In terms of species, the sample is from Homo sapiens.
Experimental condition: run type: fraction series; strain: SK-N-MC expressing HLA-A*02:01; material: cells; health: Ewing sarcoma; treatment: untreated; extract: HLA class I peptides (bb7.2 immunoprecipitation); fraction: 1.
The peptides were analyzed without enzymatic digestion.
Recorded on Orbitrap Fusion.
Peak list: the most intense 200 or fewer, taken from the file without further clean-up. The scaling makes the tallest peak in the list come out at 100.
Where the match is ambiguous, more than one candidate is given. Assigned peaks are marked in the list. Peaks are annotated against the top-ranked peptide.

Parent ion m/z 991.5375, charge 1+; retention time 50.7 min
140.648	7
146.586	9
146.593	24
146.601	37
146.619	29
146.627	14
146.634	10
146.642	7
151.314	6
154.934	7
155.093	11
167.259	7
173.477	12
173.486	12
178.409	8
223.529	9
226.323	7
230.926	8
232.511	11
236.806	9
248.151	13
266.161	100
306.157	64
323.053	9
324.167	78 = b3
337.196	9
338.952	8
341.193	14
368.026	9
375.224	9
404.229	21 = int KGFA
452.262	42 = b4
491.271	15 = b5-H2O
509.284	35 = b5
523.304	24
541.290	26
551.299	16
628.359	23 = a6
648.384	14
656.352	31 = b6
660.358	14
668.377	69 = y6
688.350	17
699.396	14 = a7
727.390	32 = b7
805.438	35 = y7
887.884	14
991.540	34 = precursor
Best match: SVHKGFAFV (confidence 0.99)
Modified residues: none
Molecular formula: C48H70N12O11
Monoisotopic mass: 990.5287 Da
Precursor error: +1.5 ppm
Share of listed intensity explained: 41%
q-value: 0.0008